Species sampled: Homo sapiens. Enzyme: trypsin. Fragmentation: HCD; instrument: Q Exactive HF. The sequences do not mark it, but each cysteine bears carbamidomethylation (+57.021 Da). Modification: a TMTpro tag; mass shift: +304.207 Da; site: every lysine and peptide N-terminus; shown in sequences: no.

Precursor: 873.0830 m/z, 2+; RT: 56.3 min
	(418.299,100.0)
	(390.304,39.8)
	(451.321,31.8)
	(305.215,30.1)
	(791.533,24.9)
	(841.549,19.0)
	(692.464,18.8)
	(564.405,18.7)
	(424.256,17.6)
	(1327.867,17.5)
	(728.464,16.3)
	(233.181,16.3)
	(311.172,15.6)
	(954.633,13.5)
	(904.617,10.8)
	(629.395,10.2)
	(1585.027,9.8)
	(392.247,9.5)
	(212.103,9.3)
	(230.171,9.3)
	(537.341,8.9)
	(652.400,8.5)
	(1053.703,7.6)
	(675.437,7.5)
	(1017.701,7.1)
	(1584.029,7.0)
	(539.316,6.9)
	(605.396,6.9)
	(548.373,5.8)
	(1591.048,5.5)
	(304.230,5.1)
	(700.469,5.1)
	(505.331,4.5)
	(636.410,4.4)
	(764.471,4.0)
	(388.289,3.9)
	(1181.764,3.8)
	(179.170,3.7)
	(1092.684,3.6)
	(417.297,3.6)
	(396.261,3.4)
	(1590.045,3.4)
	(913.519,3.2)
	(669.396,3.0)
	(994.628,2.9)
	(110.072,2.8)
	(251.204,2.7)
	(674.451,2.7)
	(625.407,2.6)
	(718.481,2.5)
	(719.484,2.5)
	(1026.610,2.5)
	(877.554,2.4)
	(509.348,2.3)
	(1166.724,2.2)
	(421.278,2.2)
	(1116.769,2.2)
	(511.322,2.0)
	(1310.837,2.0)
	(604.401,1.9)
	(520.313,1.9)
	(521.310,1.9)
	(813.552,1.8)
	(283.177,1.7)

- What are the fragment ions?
  PN internal (212.103), intact tag (305.215), PNV internal (311.172), a1 (390.304), b1 (418.299), PNVL internal (424.256), y1 (451.321), PNVLI internal (537.341), y2 (564.405), b3 (629.395), PNVLIV internal (636.410), y3-H2O (674.451), y3-NH3 (675.437), y3 (692.464), a4 (700.469), b4 (728.464), y4 (791.533), a5 (813.552), b5 (841.549), y5 (904.617), b6 (954.633), y6 (1017.701), b7 (1053.703), y7 (1116.769), b8 (1181.764), y9-NH3 (1310.837), y9 (1327.867)

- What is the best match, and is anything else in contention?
  LPNVLIVQLK
ID confidence: 99%